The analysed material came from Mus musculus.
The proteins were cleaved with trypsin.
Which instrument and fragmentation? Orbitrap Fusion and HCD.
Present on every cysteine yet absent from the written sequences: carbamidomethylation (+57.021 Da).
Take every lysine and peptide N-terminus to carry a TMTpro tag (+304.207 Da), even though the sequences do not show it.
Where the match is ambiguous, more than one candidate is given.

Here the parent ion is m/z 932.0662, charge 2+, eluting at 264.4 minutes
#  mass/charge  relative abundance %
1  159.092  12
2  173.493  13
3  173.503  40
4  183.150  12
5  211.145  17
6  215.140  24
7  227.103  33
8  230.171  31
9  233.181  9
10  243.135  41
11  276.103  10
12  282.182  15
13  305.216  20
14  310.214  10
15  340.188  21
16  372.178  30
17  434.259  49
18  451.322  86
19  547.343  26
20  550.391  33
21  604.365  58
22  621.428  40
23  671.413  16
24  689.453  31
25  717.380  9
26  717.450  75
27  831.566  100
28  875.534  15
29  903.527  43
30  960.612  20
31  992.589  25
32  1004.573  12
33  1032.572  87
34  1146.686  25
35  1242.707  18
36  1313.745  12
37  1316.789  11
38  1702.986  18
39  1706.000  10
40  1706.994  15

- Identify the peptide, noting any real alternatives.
  ELGIWEPLAVK (prob. 99%)

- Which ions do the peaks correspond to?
  451.322 is y_1 | 550.391 is y_2 | 621.428 is y_3 | 831.566 is y_5 | 960.612 is y_6 | 1146.686 is y_7 | 1316.789 is y_9 | 434.259 is b_1 | 547.343 is b_2 | 604.365 is b_3 | 717.450 is b_4 | 903.527 is b_5 | 1032.572 is b_6 | 1242.707 is b_8 | 1313.745 is b_9 | 689.453 is a_4 | 875.534 is a_5 | 1004.573 is a_6 | 183.150 is internal PL-CO | 211.145 is internal PL | 227.103 is internal EP | 282.182 is internal PLA | 340.188 is internal EPL | 159.092 is W immonium | 305.216 is intact tag

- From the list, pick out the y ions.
  y1, y2, y3, y5, y6, y7 and y9.